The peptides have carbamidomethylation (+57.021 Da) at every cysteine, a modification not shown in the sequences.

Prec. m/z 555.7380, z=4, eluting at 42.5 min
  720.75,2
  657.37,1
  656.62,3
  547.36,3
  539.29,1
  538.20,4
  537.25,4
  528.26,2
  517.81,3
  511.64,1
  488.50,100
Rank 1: CMAEEVCSMSWYTPMPIK - 0.55
Peak assignments: {"488.50": "y4"}

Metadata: Sample conditions: run type: standard; material: synthetic tryptic peptide pool. Note that the data were acquired on Orbitrap Fusion ETD with CID fragmentation. Low-resolution MS/MS; allow 0.5 m/z on fragment masses. Sample: chemically synthesised peptides.